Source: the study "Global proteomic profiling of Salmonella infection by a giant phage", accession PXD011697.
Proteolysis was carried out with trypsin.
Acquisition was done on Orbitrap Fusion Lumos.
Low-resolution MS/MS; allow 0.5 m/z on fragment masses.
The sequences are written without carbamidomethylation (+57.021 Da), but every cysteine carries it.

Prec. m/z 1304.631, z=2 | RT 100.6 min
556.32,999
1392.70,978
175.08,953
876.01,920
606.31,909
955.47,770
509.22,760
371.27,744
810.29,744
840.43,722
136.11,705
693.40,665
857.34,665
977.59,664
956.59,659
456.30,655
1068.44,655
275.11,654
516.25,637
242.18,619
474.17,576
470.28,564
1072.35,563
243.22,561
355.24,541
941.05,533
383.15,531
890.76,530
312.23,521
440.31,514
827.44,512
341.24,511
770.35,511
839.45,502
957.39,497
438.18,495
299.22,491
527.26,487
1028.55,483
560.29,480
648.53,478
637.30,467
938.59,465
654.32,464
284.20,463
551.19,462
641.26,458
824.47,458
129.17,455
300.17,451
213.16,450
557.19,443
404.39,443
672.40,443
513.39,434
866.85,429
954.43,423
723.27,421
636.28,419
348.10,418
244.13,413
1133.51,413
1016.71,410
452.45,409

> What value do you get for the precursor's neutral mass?
Take the m/z, subtract 1.00728, multiply what remains by 2, and you get 2607.247 Da.

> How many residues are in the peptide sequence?
Peptide length = 24 residues.

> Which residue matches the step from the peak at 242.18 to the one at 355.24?
The step is 113.06; leucine or isoleucine (L/I) has residue mass 113.08 and matches it.

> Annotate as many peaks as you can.
275.11: y3 +GAK
606.31: y6 +TTE
693.40: y7 +S
840.43: y8 +F
955.47: y9 +D
1068.44: y10 +L
648.53: y12++ +LN
1392.70: y13 +P
242.18: b3 +SGP
355.24: b4 +L
456.30: b5 +T
527.26: b6 +A
641.26: b7 +N
827.44: b8 +W
129.17: y1-H2O

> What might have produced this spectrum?
SGPLTANWFNQPLNLDFSTTEGAK
Certainty: near certain, 99%

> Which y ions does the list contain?
y3, y6, y7, y8, y9, y10, y12 and y13.

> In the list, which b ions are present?
b3, b4, b5, b6, b7 and b8.

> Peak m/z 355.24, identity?
m/z 355.24 = b4; the first 4 residues (SGPL), charge 1+.

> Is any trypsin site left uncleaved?
Count: 0.